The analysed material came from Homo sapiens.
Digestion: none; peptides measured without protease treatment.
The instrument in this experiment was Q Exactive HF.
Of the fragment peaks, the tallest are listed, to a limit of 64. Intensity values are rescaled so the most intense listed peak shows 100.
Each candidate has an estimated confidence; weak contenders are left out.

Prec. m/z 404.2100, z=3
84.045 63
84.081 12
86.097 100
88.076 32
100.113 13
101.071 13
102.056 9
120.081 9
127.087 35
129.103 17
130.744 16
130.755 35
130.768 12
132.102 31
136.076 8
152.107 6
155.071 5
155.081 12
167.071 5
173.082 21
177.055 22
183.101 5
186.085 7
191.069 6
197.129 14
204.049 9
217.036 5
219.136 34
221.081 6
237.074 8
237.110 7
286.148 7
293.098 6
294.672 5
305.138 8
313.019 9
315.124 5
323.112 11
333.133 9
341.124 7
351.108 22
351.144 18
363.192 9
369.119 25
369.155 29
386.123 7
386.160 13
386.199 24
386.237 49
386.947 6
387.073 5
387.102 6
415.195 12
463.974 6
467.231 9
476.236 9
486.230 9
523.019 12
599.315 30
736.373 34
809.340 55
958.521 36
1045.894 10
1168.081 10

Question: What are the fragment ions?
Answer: 84.045 (E-H2O immonium), 86.097 (L/I immonium), 101.071 (Q immonium), 102.056 (E immonium), 132.102 (y1), 286.148 (b2), 415.195 (b3), 467.231 (b8-H2O++), 476.236 (b8++), 486.230 (b4), 599.315 (b5), 736.373 (b6)

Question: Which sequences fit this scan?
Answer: REEAIHQSQL (prob. 0.99)

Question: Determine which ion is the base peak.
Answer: The identity of the m/z 86.097 peak is L/I immonium: the immonium ion of leucine or isoleucine.

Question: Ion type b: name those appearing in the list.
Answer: b2, b3, b4, b5, b6 and b8.

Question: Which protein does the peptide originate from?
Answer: Outer dense fiber protein 2 (ODF2, Q5BJF6), residues 690 to 699.

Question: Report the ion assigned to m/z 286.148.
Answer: mz=286.148; ion=b2; description=the first 2 residues (RE), charge 1+